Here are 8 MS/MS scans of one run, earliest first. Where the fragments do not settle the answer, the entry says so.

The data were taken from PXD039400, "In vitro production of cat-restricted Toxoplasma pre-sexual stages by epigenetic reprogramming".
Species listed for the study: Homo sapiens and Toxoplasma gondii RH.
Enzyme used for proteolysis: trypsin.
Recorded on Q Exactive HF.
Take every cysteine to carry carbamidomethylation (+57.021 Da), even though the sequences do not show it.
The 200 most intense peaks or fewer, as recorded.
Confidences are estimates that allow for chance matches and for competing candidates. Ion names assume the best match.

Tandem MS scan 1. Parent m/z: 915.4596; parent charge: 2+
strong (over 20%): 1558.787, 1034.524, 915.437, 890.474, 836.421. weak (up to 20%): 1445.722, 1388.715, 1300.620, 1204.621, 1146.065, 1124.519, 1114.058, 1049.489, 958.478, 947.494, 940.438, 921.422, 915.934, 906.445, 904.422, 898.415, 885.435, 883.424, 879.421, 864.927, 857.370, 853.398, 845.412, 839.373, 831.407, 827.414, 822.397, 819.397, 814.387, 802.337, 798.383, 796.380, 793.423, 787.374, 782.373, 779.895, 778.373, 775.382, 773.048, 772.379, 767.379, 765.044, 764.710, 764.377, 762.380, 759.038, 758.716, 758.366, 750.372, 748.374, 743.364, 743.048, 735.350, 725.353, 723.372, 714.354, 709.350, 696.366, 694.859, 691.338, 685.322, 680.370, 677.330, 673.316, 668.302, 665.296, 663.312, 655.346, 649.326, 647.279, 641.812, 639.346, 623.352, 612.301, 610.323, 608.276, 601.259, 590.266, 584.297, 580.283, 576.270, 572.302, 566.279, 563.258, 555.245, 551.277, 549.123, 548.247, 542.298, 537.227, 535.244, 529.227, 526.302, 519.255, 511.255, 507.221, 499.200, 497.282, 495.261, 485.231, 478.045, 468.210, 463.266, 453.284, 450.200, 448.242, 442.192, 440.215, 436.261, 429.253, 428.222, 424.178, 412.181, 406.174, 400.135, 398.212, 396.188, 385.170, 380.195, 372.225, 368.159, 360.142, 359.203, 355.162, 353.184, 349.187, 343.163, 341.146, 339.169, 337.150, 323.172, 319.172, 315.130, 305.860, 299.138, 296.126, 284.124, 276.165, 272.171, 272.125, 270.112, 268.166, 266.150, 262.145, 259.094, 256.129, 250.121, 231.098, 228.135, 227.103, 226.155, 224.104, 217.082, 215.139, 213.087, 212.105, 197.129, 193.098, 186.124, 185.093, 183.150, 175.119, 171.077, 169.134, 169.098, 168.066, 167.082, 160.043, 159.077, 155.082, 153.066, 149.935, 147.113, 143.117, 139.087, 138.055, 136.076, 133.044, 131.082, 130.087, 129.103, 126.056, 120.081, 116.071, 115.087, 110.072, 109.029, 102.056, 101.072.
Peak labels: y1-H2O (129.103) | y1-NH3 (130.087) | a2 (131.082) | y1 (147.113) | internal-GP (155.082) | b2 (159.077) | internal-PS-H2O (167.082) | internal-PA (169.098) | internal-GP(ox) (171.077) | internal-PS (185.093) | y2-H2O (186.124) | internal-P(ox)P(ox) (227.103) | b3 (272.125) | internal-GP(ox)P(ox) (284.124) | internal-SGPP (339.169) | internal-GP(ox)P(ox)G (341.146) | internal-PPGP (349.187) | internal-P(ox)GPS (355.162) | y4 (372.225) | b4 (385.170) | internal-P(ox)GPAG (396.188) | internal-P(ox)GPSG (412.181) | b5-H2O (424.178) | b5 (442.192) | internal-P(ox)P(ox)GPS (468.210) | internal-PPGPP(ox)G (519.255) | y6 (542.298) | b7-H2O (608.276) | y7 (639.346) | b8-H2O (665.296) | y16 2+ (694.859) | y8 (696.366) | y17 2+ (723.372) | b9-H2O (778.373) | y18 2+ (779.895) | y9 (793.423) | b9 (796.380) | y19-H2O 2+ (827.414) | y19 2+ (836.421) | y20 2+ (864.927) | b10 (883.424) | y10 (890.474) | parent-H2O 2+ (906.445) | b11 (940.438) | y11 (947.494) | y12 (1034.524) | y14 (1204.621) | y16 (1388.715) | y17 (1445.722) | y18 (1558.787)
Top candidate: TGP(ox)P(ox)GPSGISGPPGPP(ox)GPAGK (possible); else TGP(ox)P(ox)GPSGISGPP(ox)GPPGPAGK (unlikely)
The site of the modification is ambiguous.

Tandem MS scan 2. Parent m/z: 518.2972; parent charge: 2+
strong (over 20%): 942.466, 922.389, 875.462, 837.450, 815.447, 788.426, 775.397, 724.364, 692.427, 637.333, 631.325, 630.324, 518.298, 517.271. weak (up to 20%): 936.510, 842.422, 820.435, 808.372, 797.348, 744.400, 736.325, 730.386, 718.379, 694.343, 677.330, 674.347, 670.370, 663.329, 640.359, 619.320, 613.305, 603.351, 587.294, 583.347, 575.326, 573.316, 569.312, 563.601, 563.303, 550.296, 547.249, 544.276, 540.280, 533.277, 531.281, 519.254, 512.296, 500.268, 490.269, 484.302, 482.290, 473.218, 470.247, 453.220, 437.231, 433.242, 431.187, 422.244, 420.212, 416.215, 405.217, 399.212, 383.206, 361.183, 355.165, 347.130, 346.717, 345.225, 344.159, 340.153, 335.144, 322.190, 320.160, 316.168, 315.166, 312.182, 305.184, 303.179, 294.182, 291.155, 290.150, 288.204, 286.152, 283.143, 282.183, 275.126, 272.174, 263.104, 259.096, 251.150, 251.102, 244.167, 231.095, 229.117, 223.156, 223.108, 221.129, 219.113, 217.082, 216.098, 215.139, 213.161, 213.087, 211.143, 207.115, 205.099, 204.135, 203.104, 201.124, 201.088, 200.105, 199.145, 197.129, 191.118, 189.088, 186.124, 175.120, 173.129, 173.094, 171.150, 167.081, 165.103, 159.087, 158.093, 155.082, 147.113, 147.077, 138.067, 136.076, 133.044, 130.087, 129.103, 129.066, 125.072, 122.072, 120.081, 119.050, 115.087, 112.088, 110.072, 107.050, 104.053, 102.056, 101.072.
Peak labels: imm Q (101.072) | imm F (120.081) | y1-H2O (129.103) | y1-NH3 (130.087) | y1 (147.113) | a2 (171.150) | b2 (199.145) | y2 (294.182) | internal-SQQ (344.159) | y3-NH3 (405.217) | internal-LSSQ (416.215) | y3 (422.244) | internal-SSQQ (431.187) | parent 2+ (518.298) | y4-NH3 (533.277) | y4 (550.296) | y5-H2O (619.320) | y5 (637.333) | y6 (724.364) | y7 (837.450) | y8 (936.510)
Top candidate: VVLSSQQFK (confident)
Formula: C47H78N12O14
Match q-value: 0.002
Taxon: Toxoplasma gondii

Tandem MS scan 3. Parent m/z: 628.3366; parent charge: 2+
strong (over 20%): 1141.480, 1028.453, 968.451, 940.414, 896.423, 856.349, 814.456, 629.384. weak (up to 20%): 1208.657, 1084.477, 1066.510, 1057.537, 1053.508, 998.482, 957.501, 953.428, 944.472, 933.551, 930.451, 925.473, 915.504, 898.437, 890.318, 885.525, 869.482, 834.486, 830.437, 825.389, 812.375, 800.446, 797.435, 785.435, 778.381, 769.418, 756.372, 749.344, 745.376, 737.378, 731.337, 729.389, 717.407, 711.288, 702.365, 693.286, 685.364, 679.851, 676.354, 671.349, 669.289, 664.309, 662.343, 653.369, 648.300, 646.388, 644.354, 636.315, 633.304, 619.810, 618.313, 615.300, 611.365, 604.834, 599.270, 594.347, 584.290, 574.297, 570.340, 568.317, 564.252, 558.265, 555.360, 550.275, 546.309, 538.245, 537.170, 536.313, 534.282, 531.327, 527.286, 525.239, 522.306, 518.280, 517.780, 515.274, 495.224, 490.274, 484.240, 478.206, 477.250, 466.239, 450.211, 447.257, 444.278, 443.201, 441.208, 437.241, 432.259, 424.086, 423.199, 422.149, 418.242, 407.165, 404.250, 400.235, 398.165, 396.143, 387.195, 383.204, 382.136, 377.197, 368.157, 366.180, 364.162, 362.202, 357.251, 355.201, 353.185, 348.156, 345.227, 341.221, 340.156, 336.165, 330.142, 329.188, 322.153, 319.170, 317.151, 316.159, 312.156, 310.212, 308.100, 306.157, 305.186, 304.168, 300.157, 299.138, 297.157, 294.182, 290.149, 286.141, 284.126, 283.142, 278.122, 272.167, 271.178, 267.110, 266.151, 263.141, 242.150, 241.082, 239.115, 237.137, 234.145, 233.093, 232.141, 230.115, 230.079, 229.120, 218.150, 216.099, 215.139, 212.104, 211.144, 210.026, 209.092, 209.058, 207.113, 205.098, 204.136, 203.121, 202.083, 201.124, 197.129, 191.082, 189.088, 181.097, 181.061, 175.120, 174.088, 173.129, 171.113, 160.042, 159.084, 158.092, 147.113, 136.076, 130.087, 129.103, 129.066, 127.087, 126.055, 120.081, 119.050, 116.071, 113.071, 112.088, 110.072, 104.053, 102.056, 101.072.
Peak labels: imm H (110.072) | imm R-NH3 (112.088) | y1-NH3 (158.092) | y1 (175.120) | y2 (232.141) | y3 (319.170) | b3-H2O (322.153) | internal-HTP (336.165) | b3 (340.156) | internal-PWV (383.204) | b4-H2O (423.199) | y4 (432.259) | b4 (441.208) | y9-H2O 2+ (517.780) | y9-NH3 2+ (518.280) | y5 (531.327) | y6 (717.407) | y7-NH3 (797.435) | y7 (814.456) | y8 (915.504)
Top candidate: TTHTPWVLSGR isolated at M+1 (possible)

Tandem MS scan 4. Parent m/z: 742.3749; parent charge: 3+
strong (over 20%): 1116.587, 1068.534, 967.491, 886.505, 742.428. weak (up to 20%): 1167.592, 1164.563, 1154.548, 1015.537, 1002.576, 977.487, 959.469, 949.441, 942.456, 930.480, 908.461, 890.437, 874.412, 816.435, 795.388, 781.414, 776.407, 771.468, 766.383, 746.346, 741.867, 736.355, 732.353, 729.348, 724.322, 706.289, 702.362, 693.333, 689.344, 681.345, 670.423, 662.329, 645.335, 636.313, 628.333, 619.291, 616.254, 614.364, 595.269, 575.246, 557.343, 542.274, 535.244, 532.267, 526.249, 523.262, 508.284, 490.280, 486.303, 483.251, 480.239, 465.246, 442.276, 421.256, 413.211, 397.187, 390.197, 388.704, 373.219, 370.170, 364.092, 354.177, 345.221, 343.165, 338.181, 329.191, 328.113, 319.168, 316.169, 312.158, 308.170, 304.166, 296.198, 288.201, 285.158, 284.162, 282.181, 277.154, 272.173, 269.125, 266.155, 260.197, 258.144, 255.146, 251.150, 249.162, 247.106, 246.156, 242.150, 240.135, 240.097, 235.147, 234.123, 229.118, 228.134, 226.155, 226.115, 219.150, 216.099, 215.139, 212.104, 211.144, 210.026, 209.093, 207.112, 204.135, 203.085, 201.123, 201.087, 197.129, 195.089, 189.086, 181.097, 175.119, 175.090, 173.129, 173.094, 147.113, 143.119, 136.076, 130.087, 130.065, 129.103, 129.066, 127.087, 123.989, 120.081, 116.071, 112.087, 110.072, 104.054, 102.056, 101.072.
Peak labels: imm E (102.056) | imm M (104.054) | imm H (110.072) | imm R-NH3 (112.087) | internal-LS-CO (173.129) | y1 (175.119) | b2 (195.089) | internal-TL-H2O (197.129) | internal-LS (201.123) | internal-PN (212.104) | internal-TL (215.139) | internal-HL (251.150) | y2-NH3 (255.146) | internal-PNG (269.125) | y2 (272.173) | b3 (308.170) | y3 (373.219) | b8 2+ (388.704) | b4 (421.256) | b11-H2O 2+ (480.239) | y4 (486.303) | b5-H2O (490.280) | b5 (508.284) | y5 (557.343) | y6 (670.423) | b7-NH3 (702.362) | parent-NH3 3+ (736.355) | y7 (771.468) | b8 (776.407) | y8 (886.505) | b10 (890.437) | b11-H2O (959.469) | b11 (977.487) | y9 (1015.537) | y10 (1116.587)
Top candidate: GHLLSPNGGGSMTEDTLAITPR isolated at M+1 (confident)
Formula: C93H154N28O33S
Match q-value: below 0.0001
Taxon: Toxoplasma gondii

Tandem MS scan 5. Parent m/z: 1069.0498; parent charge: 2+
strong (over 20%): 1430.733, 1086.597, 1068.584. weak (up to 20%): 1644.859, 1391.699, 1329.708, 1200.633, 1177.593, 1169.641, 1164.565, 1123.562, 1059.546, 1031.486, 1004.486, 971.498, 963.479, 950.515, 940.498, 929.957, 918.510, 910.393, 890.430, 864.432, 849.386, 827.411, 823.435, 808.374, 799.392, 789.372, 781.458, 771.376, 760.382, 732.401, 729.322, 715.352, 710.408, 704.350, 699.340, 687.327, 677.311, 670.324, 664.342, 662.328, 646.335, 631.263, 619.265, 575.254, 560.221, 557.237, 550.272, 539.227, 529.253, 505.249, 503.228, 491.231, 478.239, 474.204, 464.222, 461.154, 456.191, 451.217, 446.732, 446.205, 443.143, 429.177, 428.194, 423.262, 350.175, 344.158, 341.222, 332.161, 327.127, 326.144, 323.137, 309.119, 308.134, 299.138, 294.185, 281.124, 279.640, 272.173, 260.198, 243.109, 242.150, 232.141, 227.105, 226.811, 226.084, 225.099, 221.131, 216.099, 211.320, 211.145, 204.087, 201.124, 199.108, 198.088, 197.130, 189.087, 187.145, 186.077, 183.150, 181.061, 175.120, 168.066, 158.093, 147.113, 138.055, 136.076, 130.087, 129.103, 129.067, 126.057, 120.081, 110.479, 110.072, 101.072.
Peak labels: a1 (101.072) | imm H (110.072) | imm F (120.081) | y1-H2O (129.103) | y1-NH3 (130.087) | imm Y (136.076) | y1 (147.113) | internal-ST (189.087) | internal-NT-H2O (198.088) | internal-TV (201.124) | internal-NT (216.099) | b2-H2O (225.099) | b2-NH3 (226.084) | b2 (243.109) | y2 (260.198) | b3-H2O (326.144) | b3-NH3 (327.127) | internal-TFT-H2O (332.161) | b3 (344.158) | internal-TFT (350.175) | y3 (423.262) | internal-STVY (451.217) | b4-NH3 (474.204) | b4 (491.231) | b5-NH3 (575.254) | b13-H2O 2+ (704.350) | y6 (710.408) | y7 (781.458) | b7-NH3 (789.372) | y8 (918.510) | b9-H2O (1031.486) | parent-NH3 2+ (1059.546) | y10 (1086.597) | y11 (1200.633) | y13 (1430.733) | y15 (1644.859)
Top candidate: QNTFTLTENPAHASTVYLK isolated at M+2 (confident)
Formula: C95H147N25O31
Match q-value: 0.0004
Taxon: Toxoplasma gondii

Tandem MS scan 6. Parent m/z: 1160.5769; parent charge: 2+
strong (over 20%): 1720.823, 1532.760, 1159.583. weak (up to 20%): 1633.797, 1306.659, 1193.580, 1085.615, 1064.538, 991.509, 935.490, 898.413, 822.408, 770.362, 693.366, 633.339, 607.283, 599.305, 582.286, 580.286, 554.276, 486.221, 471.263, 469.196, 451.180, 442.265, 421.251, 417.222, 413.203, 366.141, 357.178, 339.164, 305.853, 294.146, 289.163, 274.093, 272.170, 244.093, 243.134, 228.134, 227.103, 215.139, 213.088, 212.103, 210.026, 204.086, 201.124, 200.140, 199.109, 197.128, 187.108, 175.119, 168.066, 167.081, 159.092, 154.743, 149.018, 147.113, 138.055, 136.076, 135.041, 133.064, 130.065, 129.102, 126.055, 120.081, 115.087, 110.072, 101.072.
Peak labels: imm Q (101.072) | imm Y (136.076) | y1 (175.119) | internal-TP (199.109) | internal-NL-CO (200.140) | a2 (215.139) | internal-PE (227.103) | internal-NL (228.134) | b2 (243.134) | internal-EN (244.093) | y2 (289.163) | b3-H2O (339.164) | b3 (357.178) | y3 (417.222) | internal-ENLE (486.221) | y4 (580.286) | b5 (599.305) | y5 (693.366) | b7-NH3 (770.362) | y6 (822.408) | y7 (935.490) | y8 (1064.538) | y9 (1193.580) | y10 (1306.659) | y12 (1532.760) | y13 (1633.797) | y14 (1720.823)
Top candidate: IENLESTPELEELELYQNR isolated at M+1 (confident)
Formula: C100H159N25O38
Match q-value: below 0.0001

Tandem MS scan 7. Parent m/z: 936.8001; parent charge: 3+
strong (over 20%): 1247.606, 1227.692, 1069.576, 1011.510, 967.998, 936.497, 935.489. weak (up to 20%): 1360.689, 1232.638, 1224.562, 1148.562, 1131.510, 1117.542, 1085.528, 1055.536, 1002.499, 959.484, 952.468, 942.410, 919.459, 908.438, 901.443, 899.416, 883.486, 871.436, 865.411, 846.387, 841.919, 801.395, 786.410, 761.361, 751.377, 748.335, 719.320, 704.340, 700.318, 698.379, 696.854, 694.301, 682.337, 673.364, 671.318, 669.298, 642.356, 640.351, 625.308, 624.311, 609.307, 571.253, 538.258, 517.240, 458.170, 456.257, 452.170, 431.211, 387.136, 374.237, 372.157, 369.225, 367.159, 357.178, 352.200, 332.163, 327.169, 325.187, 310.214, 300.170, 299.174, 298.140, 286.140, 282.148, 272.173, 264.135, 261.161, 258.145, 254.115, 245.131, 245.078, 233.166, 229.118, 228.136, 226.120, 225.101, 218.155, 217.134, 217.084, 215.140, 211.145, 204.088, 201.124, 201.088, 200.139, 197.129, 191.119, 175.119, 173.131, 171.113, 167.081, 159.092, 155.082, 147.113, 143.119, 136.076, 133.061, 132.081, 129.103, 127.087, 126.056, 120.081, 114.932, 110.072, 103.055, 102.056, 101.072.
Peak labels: imm Q (101.072) | imm H (110.072) | imm F (120.081) | a2 (127.087) | imm Y (136.076) | b2 (155.082) | imm W (159.092) | y1 (175.119) | internal-PV (197.129) | internal-LS (201.124) | y2 (272.173) | y3-NH3 (352.200) | b4 (367.159) | y3 (369.225) | y4 (456.257) | y6 (642.356) | b6 (700.318) | y8 (883.486) | y16 2+ (919.459) | y17-NH3 2+ (959.484) | y17 2+ (967.998) | y18-H2O 2+ (1002.499) | y18 2+ (1011.510) | y9 (1069.576) | b12 (1224.562) | y10 (1232.638) | y11 (1360.689)
Top candidate: GPDPFWSSPPVGSHQYWQLSVSPPR (probable)
Formula: C131H182N34O36
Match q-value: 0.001
Taxon: Toxoplasma gondii

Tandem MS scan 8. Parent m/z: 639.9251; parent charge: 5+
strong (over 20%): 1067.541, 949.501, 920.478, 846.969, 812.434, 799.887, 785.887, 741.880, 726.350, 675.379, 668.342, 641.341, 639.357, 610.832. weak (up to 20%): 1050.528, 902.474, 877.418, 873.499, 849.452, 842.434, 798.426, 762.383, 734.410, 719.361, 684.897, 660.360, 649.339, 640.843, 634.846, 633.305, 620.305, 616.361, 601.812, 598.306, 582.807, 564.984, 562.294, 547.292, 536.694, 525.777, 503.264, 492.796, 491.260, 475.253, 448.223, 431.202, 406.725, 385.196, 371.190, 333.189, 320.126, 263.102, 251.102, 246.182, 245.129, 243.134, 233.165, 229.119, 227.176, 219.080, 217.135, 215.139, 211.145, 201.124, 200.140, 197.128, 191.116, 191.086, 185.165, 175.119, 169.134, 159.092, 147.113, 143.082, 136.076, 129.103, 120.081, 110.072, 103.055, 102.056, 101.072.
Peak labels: imm E (102.056) | imm H (110.072) | imm F (120.081) | internal-AA (143.082) | y1 (175.119) | a2 (191.086) | internal-LT-H2O (197.128) | internal-LS (201.124) | internal-LT (215.139) | b2 (219.080) | internal-LD (229.119) | internal-EL (243.134) | y2-NH3 (245.129) | internal-DF (263.102) | internal-FDG (320.126) | y3 (333.189) | y8 2+ (406.725) | y9 2+ (475.253) | y5 (491.260) | y10 2+ (525.777) | y6 (562.294) | y12 2+ (610.832) | b16 3+ (620.305) | y13 2+ (668.342) | y7 (675.379) | b13 2+ (726.350) | y14 2+ (741.880) | y15 2+ (798.426) | b14 2+ (799.887) | y8 (812.434) | y9 (949.501)
Top candidate: SMLSGVHRPEELDFIFDGLTHHLASAASR isolated at M+2 (confident)
Formula: C140H217N41O43S
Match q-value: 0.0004
Taxon: Toxoplasma gondii